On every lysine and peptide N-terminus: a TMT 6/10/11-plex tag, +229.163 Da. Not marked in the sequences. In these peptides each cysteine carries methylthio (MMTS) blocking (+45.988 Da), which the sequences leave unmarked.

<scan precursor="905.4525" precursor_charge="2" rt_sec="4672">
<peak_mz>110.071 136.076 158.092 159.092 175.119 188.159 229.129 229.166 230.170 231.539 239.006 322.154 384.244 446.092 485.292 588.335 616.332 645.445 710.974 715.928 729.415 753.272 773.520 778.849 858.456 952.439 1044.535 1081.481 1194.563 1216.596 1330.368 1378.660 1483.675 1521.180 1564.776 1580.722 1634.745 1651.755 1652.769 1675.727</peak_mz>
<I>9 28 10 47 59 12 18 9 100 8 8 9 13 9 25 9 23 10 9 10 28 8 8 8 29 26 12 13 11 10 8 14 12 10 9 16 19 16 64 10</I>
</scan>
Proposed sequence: PGTMIEWGNYWAR - 99%
Modified residues: only the fixed ones | Calculated monoisotopic mass: 1808.8871 Da | Explained intensity: 63% | Backbone bonds with an ion: 9 of 12 | Protein match: Nipsnap homolog 2 (NIPSNAP2, G1SG31) | Protein's organism: Oryctolagus cuniculus | Neutral mass: 1808.890 Da
What each peak is: 136.076 [Y immonium], 158.092 [y1-NH3], 159.092 [W immonium], 175.119 [y1], 229.129 [y2-NH3], 230.170 [cleaved tag], 384.244 [b2], 485.292 [b3], 588.335 [a4], 616.332 [b4], 729.415 [b5], 858.456 [b6], 952.439 [y7], 1044.535 [b7], 1081.481 [y8], 1194.563 [y9], 1378.660 [b10], 1483.675 [y12]

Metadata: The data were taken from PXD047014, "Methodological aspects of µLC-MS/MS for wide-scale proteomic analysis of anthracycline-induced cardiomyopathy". Sample from Oryctolagus cuniculus. Recorded for this sample: strain: New Zealand White; material: left ventricular myocardium; tmt channels: daunorubicin-treated and saline control, 3 animals each. Protease used: trypsin. How were the spectra acquired? On Q Exactive, using HCD.